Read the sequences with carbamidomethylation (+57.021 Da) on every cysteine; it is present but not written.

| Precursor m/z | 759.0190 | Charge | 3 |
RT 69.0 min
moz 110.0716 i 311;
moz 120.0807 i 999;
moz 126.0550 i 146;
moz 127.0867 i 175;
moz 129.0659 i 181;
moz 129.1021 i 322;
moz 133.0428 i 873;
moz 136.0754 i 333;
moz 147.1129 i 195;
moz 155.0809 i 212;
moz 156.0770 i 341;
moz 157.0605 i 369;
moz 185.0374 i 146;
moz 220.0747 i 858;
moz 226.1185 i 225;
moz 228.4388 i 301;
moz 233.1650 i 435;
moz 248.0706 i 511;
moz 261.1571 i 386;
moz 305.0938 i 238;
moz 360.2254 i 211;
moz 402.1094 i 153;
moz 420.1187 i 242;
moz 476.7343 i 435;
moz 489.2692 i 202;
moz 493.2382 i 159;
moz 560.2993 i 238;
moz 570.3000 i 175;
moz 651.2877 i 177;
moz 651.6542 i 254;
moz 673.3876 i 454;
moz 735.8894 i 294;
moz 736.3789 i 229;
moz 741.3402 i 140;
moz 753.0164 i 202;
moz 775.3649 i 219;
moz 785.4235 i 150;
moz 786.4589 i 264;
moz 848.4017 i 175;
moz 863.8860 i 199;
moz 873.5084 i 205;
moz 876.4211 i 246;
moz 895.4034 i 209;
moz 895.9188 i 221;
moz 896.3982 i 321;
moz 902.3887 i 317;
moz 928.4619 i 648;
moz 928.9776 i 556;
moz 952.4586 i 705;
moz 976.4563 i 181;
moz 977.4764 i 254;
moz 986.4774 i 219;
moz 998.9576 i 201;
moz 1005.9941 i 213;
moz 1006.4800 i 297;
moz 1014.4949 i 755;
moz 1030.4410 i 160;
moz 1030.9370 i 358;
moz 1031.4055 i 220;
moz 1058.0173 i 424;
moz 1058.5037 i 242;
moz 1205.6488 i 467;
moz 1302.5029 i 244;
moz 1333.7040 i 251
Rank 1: CSGN(+0.98)GGGDVHQGFQSLLAEVNK
Confidence: 98%
PTMs: deamidation on N4 | Molecular formula: C94H147N29O35S | Theoretical neutral mass: 2274.0335 Da | Precursor error: +0.7 ppm | Cleavages seen: 16 of 21 | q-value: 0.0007 | Protein: Serpin B6 (Serpinb6a, A0ABK0LM84) | Protein's organism: Rattus norvegicus | Observed mass: 2274.035 Da | Stretches of unproven order: G5-D8, G12-Q14
Fragment annotation: 110.0716 [immonium H], 120.0807 [immonium F], 129.1021 [y1-H2O], 133.0428 [a1], 147.1129 [y1], 220.0747 [a2], 248.0706 [b2], 261.1571 [y2], 305.0938 [b3], 360.2254 [y3], 402.1094 [b4-H2O], 420.1187 [b4], 489.2692 [y4], 560.2993 [y5], 673.3876 [y6], 735.8894 [y13 2+], 753.0164 [parent-H2O 3+], 785.4235 [y14 2+], 786.4589 [y7], 873.5084 [y8], 928.4619 [y18 2+], 977.4764 [y19-NH3 2+], 998.9576 [b20-H2O 2+], 1005.9941 [y20-NH3 2+], 1014.4949 [y20 2+], 1058.0173 [y21 2+], 1205.6488 [y11], 1333.7040 [y12]

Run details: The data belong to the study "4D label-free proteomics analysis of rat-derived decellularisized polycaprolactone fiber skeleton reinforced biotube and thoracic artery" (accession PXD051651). The origin of the sample is Rattus norvegicus. The study profiles the proteins in two decellularized rat-derived scaffolds to judge their capacity to induce vascular regeneration as vascular grafts. It compares a decellularized polycaprolactone fiber skeleton reinforced biotube with decellularized thoracic artery using label-free proteomics. Sample details: material: decellularized polycaprolactone fiber reinforced biotube. Enzyme used for proteolysis: trypsin. Data were collected with HCD fragmentation on Orbitrap Fusion.